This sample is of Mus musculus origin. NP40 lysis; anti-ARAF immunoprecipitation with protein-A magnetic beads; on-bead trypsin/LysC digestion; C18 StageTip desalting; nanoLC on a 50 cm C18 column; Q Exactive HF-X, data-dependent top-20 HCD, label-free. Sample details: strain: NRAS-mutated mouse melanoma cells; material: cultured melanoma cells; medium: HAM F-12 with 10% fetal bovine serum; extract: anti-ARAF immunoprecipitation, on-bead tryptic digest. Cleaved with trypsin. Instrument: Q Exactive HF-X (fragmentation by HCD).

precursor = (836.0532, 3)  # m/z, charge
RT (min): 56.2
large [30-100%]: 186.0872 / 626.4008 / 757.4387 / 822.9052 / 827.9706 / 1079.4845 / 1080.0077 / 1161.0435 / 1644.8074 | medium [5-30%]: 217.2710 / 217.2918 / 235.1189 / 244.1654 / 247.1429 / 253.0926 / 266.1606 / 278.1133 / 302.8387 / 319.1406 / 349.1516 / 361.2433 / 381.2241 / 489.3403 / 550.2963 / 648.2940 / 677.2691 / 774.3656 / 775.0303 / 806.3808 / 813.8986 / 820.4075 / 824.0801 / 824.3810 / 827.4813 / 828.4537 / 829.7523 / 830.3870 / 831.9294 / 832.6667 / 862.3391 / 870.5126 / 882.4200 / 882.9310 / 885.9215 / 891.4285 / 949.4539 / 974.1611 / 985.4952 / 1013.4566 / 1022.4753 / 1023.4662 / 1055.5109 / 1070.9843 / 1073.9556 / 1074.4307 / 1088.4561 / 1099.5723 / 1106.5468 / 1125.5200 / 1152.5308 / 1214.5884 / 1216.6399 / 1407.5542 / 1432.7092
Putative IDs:
* GQYNFDHPDAFDNDLMHKTLK, probability 99%
Modifications: none
Chemical formula: C111H160N30O35S
Error: -0.2 ppm
Intensity explained: 54%
Bond coverage: 13 of 20
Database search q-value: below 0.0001
Precursor neutral mass: 2505.138 Da
Assignments:
m/z 186.09: b2
m/z 235.12: int. HP
m/z 253.09: int. DH
m/z 266.16: int. HK
m/z 278.11: int. YN
m/z 349.15: b3
m/z 361.24: y3
m/z 489.34: y4
m/z 550.30: y9(2+)
m/z 626.40: y5
m/z 757.44: y6
m/z 774.37: y13(2+)
m/z 813.90: y14-H2O(2+)
m/z 822.91: y14(2+)
m/z 830.39: precursor-NH3(3+)
m/z 862.34: b7
m/z 870.51: y7
m/z 882.42: y15-H2O(2+)
m/z 882.93: y15-NH3(2+)
m/z 891.43: y15(2+)
m/z 1022.48: y17(2+)
m/z 1070.98: y18-NH3(2+)
m/z 1074.43: b9
m/z 1079.48: y18(2+)
m/z 1099.57: y9
m/z 1152.53: y19-NH3(2+)
m/z 1161.04: y19(2+)
m/z 1407.55: b12
m/z 1432.71: y12
m/z 1644.81: y14